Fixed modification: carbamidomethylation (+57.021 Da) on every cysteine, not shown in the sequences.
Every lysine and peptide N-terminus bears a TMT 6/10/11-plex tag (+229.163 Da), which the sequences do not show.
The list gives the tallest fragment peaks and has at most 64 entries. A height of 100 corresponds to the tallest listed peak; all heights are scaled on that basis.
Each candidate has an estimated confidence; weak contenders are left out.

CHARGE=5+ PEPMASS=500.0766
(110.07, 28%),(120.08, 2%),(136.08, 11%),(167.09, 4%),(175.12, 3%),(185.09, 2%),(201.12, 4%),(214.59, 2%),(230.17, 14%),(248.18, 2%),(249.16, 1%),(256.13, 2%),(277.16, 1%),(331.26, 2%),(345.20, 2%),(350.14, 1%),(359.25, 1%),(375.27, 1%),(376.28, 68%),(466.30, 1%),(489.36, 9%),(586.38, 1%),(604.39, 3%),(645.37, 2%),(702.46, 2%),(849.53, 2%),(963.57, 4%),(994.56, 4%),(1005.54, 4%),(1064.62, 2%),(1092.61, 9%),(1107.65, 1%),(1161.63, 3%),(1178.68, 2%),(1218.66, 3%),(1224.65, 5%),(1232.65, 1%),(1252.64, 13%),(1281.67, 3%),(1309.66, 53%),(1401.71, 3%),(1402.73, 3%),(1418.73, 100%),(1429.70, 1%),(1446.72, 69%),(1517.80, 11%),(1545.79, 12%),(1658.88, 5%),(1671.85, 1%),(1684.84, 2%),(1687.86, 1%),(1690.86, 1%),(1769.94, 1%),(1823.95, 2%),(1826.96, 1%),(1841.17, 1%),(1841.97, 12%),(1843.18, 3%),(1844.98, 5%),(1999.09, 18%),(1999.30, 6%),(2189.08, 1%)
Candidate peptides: {"DKFNECGHVLYADIK": "high, 99%"}
Calculated mass: 2495.3451 Da
Mass error: +0.6 ppm
Explained intensity: 80%
Protein: Heterogeneous nuclear ribonucleoprotein M (HNRNPM, P52272)
Location: 671-685
Species: Homo sapiens
Precursor neutral mass: 2495.347 Da
Residues whose order the peaks leave open: Y11-A12
Annotation: y1+ (376.28), y2+ (489.36), y3+ (604.39), b1+ (345.20), b2+ (702.46), b3+ (849.53), b4+ (963.57), b5+ (1092.61), b6+ (1252.64), b7+ (1309.66), b8+ (1446.72), b9+ (1545.79), b10+ (1658.88), y1-NH3+ (359.25), y3-H2O+ (586.38), b8-NH3+ (1429.70), a5+ (1064.62), a6+ (1224.65), a7+ (1281.67), a8+ (1418.73), a9+ (1517.80), internal LY-CO (249.16), internal LY (277.16), internal YAD (350.14), immonium H (110.07), immonium F (120.08), immonium Y (136.08), cleaved tag (230.17)

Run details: The specimen is from Homo sapiens. Conditions of this sample: strain: iPSC line with NKX2-1 GFP and SFTPC tdTomato reporters; material: iPSC-derived alveolar epithelial type 2 cells; genotype: doxycycline-inducible KRAS G12D in AAVS1; extract: whole proteome; tmt mix: doxycycline vs vehicle. Enzyme used for proteolysis: trypsin. Spectrometer: Q Exactive HF-X. Fragment peaks have been charge-reduced to 1+ wherever their charge could be determined.